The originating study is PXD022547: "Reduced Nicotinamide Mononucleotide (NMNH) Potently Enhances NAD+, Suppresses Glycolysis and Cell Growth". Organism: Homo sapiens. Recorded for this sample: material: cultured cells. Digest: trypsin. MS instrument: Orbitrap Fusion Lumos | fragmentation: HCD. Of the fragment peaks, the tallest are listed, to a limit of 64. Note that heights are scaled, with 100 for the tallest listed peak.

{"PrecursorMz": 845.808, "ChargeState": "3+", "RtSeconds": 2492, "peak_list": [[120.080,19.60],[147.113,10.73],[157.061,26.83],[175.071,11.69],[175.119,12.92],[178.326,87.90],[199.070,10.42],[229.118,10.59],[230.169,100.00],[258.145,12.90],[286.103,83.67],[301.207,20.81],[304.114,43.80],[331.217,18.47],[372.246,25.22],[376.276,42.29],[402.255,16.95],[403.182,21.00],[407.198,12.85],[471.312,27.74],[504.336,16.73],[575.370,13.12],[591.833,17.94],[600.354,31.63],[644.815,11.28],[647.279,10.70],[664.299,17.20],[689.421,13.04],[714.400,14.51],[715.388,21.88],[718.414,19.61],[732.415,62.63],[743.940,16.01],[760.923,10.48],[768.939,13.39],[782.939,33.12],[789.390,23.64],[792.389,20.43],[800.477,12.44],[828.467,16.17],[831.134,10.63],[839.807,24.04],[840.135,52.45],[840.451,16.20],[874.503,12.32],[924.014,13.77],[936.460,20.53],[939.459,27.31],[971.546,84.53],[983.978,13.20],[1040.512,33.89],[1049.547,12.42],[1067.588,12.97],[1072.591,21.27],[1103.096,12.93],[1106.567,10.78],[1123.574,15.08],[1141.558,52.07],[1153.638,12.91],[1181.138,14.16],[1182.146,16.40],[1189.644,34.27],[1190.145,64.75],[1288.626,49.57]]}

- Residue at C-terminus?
  Residue: lysine (K).

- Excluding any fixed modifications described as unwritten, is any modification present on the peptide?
  Modified: yes (a TMT 6/10/11-plex tag on the N-terminus, a TMT 6/10/11-plex tag on K10 and a TMT 6/10/11-plex tag on K18).

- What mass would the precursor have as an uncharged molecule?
  A neutral mass of 2534.402 Da follows from (m/z − 1.00728) × 3.

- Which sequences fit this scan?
  [+229.1629]-TAGNSEFLGK[+229.1629]TPGQNAQK[+229.1629] (prob. 0.99)

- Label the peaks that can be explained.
  imm. F at 120.08, intact tag at 230.17, b1+ at 331.22, y1+ at 376.28, b2+ at 402.26, y2+ at 504.34, y3+ at 575.37, y4+ at 689.42, b10++ at 732.42, y10++ at 743.94, b11++ at 782.94, b6+ at 789.39, y11++ at 800.48, prec-H2O+++ at 839.81, prec-NH3+++ at 840.14, y6+ at 874.50, b14++ at 924.01, b7+ at 936.46, y7+ at 971.55, b8+ at 1049.55, y16++ at 1067.59, y8+ at 1072.59, y17++ at 1103.10, b9+ at 1106.57

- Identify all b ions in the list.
  b1, b2, b6, b7, b8, b9, b10, b11 and b14.